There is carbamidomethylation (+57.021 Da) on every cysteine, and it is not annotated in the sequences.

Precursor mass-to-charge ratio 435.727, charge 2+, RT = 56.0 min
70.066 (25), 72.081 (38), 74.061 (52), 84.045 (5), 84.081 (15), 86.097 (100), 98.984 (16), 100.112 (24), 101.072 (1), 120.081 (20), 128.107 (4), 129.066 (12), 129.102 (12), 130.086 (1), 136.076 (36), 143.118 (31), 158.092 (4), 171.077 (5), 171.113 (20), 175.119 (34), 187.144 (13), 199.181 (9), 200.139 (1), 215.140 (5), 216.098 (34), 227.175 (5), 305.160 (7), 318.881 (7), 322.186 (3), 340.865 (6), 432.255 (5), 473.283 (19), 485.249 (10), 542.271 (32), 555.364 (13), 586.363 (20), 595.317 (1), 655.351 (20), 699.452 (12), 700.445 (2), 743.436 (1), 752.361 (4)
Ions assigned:
- 175.119: y1 +R
- 322.186: y2 +F
- 485.249: y3 +Y
- 542.271: y4 +G
- 655.351: y5 +L
- 216.098: b2 +TN
- 158.092: y1-NH3
- 305.160: y2-NH3
- 74.061: a1
- 143.118: int. LG-CO
- 171.113: int. LG
- 86.097: immonium L/I
- 120.081: immonium F
- 136.076: immonium Y
Interpretation: TNLGYFR
Confidence: confident
Modified residues: none; Calculated monoisotopic mass: 869.4396 Da; Bond coverage: 5 of 6; Observed mass: 869.439 Da

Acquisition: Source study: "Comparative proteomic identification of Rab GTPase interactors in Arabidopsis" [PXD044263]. Material from Arabidopsis thaliana was analysed. Sample conditions: strain: Col-0; material: roots; treatment: naphthyl acetic acid; dose: 5 µM; time: 3 days after treatment (17 days growth); medium: 0.3x Murashige and Skoog, 1% sucrose, liquid; extract: anti-GFP co-immunoprecipitation of crosslinked microsomes. Proteolysis was carried out with trypsin. The measurements were made on Q Exactive.